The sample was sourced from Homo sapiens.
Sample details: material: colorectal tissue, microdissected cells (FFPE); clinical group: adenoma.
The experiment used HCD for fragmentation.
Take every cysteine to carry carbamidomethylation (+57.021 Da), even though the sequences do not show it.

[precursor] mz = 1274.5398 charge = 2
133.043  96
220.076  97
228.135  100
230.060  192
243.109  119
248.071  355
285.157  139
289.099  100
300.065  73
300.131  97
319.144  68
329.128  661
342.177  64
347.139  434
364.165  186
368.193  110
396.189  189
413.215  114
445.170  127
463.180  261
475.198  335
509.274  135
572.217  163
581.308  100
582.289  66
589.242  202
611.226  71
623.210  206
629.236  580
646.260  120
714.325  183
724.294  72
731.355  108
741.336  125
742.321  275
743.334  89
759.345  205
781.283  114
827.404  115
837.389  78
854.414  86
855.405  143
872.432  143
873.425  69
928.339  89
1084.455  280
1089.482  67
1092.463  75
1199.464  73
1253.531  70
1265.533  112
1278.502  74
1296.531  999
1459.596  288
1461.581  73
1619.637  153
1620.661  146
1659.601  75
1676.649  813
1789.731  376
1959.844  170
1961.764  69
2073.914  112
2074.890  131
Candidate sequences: {"CSVQNGLLGCYPDRFGTCQGSGD": "99%"}
Modified residues: only the fixed ones
Molecular formula: C103H158N32O38S3
Monoisotopic mass: 2547.0577 Da
Precursor error: +2.9 ppm
Explained intensity: 80%
Bonds covered: 16 of 22
Species: Homo sapiens
Observed mass: 2547.065 Da
Order taken from the database: C1-S2, G16-T17, Q19-D23
Marked peaks:
- a1, 133.043
- a2, 220.076
- int VQ, 228.135
- b2-H2O, 230.060
- int QN, 243.109
- b2, 248.071
- int NGL, 285.157
- int CQ, 289.099
- int QNG, 300.131
- a3, 319.144
- b3-H2O, 329.128
- int VQN, 342.177
- b3, 347.139
- int QNGL, 413.215
- y5-H2O, 445.170
- y5, 463.180
- b4, 475.198
- b5-NH3, 572.217
- b5, 589.242
- y6, 623.210
- b6-NH3, 629.236
- b6, 646.260
- a7, 731.355
- b7-H2O, 741.336
- b7-NH3, 742.321
- b7, 759.345
- y8, 781.283
- b8-H2O, 854.414
- b8-NH3, 855.405
- b8, 872.432
- y9, 928.339
- y10, 1084.455
- b10, 1089.482
- y20-H2O++, 1092.463
- y11, 1199.464
- parent-H2O++, 1265.533
- y12, 1296.531
- y13, 1459.596
- y14, 1619.637
- y15, 1676.649
- y16, 1789.731
- y18, 1959.844